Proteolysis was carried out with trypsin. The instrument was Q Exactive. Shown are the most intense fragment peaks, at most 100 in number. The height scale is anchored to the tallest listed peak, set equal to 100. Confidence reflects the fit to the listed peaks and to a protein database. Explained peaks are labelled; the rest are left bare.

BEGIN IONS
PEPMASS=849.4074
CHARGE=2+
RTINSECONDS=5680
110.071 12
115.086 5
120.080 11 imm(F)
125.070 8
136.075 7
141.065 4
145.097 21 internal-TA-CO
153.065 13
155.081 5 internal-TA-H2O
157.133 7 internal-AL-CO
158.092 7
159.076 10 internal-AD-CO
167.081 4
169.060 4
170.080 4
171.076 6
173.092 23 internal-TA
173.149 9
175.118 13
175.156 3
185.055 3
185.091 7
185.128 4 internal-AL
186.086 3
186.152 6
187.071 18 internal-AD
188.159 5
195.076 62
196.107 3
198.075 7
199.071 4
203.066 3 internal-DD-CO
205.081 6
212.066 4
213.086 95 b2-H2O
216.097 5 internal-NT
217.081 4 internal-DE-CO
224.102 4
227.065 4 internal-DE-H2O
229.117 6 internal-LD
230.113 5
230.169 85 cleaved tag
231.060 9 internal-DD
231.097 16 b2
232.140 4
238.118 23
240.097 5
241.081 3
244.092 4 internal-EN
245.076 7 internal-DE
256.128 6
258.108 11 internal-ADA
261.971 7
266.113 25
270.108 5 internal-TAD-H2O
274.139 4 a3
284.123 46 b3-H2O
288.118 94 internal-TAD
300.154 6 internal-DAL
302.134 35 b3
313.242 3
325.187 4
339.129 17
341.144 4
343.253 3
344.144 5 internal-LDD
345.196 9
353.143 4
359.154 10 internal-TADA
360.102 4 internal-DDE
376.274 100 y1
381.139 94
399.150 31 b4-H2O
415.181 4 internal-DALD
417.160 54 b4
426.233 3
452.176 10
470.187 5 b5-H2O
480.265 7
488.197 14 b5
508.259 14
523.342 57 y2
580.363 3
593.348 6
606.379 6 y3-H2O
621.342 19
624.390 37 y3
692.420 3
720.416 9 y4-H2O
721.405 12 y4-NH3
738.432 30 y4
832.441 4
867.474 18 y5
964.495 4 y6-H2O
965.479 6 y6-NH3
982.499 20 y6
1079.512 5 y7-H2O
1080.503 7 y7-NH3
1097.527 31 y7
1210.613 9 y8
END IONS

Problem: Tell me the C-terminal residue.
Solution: Lysine, symbol K.

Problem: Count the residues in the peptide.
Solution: A total of 13 residues.

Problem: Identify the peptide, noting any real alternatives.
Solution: (ac)-STADALDDENTFK(tmt)
P(correct): 0.99

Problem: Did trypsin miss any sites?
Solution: It has none.

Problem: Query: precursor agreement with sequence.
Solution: The theoretical m/z is 849.4070, which gives an error of +0.5 ppm.

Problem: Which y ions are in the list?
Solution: y1, y2, y3, y4, y5, y6, y7 and y8.

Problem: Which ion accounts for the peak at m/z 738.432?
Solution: Ion y4 is the peak at m/z 738.432: the last 4 residues (NTFK), charge 1+.